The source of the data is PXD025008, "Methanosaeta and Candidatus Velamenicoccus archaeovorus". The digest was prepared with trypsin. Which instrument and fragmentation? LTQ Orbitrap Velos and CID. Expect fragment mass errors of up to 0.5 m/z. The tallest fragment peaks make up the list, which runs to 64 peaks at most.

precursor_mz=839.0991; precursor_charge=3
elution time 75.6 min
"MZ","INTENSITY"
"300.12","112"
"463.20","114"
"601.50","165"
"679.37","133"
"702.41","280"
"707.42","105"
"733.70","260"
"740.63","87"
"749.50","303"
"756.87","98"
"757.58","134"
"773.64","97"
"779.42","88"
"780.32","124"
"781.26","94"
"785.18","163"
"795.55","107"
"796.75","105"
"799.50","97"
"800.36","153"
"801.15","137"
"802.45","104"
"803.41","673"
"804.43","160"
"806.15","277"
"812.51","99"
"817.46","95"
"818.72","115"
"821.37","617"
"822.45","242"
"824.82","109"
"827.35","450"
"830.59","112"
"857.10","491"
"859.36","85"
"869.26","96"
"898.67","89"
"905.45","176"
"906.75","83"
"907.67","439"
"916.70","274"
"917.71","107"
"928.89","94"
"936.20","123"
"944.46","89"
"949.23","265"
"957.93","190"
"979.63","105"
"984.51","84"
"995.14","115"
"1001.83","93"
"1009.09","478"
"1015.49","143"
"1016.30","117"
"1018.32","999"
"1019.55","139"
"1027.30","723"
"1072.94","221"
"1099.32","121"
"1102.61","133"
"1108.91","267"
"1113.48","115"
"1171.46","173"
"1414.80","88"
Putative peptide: DIAYPVM[+15.9949]VLPINAWLTTDDPVR
Reliability: confident
Mods: oxidation on M7
Formula: C115H179N27O34S
Monoisotopic mass: 2514.2828 Da
Mass error: -2.9 ppm
Share of listed intensity explained: 55%
Backbone bonds with an ion: 13 of 21
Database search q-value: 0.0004
Measured neutral mass: 2514.275 Da
Labelled peaks:
| m/z | ion |
|---|---|
| 1018.32 | b9 or y18-H2O^2+ |
| 1027.30 | y18^2+ |
| 803.41 | y7 |
| 857.10 | b15^2+ |
| 907.67 | b16^2+ |
| 749.50 | y13^2+ |
| 702.41 | y6 |
| 806.15 | y14^2+ |
| 916.70 | y8 |
| 1108.91 | y19^2+ |
| 949.23 | b17-H2O^2+ |
| 1072.94 | b19^2+ |
| 957.93 | b17^2+ |
| 905.45 | b8 |
| 1171.46 | b21^2+ |
| 601.50 | y5 |
| 804.43 | y7 isotope |
| 800.36 | b14^2+ |
| 1015.49 | b18^2+ |
| 1102.61 | y9 |
| 463.20 | b4 |
| 300.12 | b3 |
| 917.71 | y8 isotope |
| 707.42 | b13^2+ |
| 928.89 | y16^2+ |